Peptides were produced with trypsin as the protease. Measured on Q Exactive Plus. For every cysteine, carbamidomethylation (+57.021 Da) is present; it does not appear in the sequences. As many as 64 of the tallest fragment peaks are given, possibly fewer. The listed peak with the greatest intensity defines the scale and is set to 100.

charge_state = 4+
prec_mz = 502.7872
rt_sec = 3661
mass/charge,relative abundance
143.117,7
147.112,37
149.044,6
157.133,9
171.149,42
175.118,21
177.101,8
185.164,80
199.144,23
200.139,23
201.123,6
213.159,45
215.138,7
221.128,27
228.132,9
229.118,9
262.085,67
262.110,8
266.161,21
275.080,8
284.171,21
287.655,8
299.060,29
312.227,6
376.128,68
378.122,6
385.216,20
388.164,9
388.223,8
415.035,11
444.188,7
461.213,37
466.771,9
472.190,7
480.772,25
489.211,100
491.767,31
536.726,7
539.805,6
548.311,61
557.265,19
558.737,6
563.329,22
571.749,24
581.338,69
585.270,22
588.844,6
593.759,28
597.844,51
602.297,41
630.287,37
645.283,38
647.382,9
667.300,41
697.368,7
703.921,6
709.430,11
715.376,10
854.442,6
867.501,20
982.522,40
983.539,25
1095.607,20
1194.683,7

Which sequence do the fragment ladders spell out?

The precursor m/z of 502.7872 at charge 4+ translates to a neutral mass of 2007.120 Da.

y ions, from the C-terminus, starting at water plus a proton (19.018):
y1 147.112: +128.094 = K
y2 284.171: +137.059 = H
y3 385.216: +101.045 = T
y5 581.338: +196.122 = a gap that fits P + V (order open)
y6 709.430: +128.092 = K
y8 867.501: +158.071 = a gap that fits A + S, or G + T (order open)
y9 982.522: +115.021 = D
y10 1095.607: +113.085 = L/I
y11 1194.683: +99.076 = V
Last y -> MH+ (whole peptide): 813.44 = a gap (residues unknown)

Here is the b series, read from the N-terminus and starting from a proton (1.007):
b2 262.085: +261.078 = a gap that fits C(+57.02) + T, or M(+15.99) + N (order open)
b3 376.128: +114.043 = N
b4 489.211: +113.083 = L/I
b5 602.297: +113.086 = L/I
b6 715.376: +113.079 = L/I

Joining the ladders at b 715.376 and y 1194.683: 99.08 = V

The steps fix [gap 261.078]NLLLVVLD[gap 158.071]K[gap 196.122]THK, where a mass stands for residues that they leave open. Any L could be I.

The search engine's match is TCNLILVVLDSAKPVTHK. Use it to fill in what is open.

The gap of 261.078 is TC[Carbamidomethyl], calculated 261.078.
The gap of 158.071 is SA, calculated 158.069.
The gap of 196.122 is PV, calculated 196.121.
The peptide's calculated mass is 2007.119 Da.

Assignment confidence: confident
Assigned peaks:
- 489.211: b4
- 185.164: LV-CO internal
- 581.338: y5
- 376.128: b3
- 262.085: b2
- 548.311: y10++
- 597.844: y11++
- 213.159: LV internal
- 171.149: VV-CO internal
- 602.297: b5
- 982.522: y9
- 461.213: a4
- 147.112: y1
- 491.767: y9++
- 199.144: VV internal
- 200.139: AK internal
- 585.270: b5-NH3
- 563.329: y5-H2O
- 284.171: y2
- 266.161: y2-H2O
- 385.216: y3
- 867.501: y8
- 1095.607: y10
- 709.430: y6
- 715.376: b6
- 647.382: y12++
- 229.118: LD internal
- 228.132: NL internal
- 388.164: CNL internal
- 275.080: CN internal
- 697.368: b6-H2O
- 472.190: b4-NH3
- 1194.683: y11
- 539.805: y10-NH3++
- 703.921: y13++
- 588.844: y11-H2O++
- 312.227: LVV internal
- 201.123: VT internal